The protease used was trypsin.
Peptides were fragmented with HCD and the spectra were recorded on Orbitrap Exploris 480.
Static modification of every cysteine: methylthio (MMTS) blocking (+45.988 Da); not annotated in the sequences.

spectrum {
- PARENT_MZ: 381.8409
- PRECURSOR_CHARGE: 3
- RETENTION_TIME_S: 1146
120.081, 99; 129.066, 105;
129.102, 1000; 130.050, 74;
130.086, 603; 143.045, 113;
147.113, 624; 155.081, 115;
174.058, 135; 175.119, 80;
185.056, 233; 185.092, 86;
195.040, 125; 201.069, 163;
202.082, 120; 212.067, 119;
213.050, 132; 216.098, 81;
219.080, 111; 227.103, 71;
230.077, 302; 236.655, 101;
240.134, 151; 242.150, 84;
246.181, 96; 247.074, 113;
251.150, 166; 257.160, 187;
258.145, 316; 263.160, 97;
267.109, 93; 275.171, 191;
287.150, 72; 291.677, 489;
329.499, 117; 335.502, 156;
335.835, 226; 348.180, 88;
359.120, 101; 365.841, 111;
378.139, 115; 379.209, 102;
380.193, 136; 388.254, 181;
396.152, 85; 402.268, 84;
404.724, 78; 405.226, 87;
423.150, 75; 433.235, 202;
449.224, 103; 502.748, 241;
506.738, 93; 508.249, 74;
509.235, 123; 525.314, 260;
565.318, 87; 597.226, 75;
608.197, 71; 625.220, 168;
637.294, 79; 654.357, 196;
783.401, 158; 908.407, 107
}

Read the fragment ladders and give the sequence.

Precursor m/z = 381.8409, charge = 3+, neutral mass = 1142.501 Da.

y ladder (C-terminus first), start = water + proton (19.018):
y1 147.113: +128.095 = K
y2 275.171: +128.058 = Q
y3 388.254: +113.083 = L/I
y4 525.314: +137.060 = H
y5 654.357: +129.043 = E
y6 783.401: +129.044 = E
Last y -> MH+ (whole peptide): 360.11 = residues not identified by this step

From these steps alone: [360.11 Da]EEHLQK. I and L are not distinguished.

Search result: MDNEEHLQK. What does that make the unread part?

360.11: MDN, 360.110 by calculation
Its calculated mass is 1142.503 Da, and the precursor gives 1142.501.

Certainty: firm
Peak labels:
129.102	y_1-H2O
147.113	y_1
130.086	y_1-NH3
258.145	y_2-NH3
525.314	y_4
654.357	y_5
275.171	y_2
257.160	y_2-H2O
388.254	y_3
783.401	y_6
380.193	internal EHL
509.235	internal EEHL
378.139	internal EEH-H2O
247.074	b_2
219.080	a_2
449.224	y_7(2+)
379.209	internal HLQ
359.120	internal DNE
263.160	y_4(2+)
506.738	y_8(2+)
396.152	internal EEH
508.249	internal EHLQ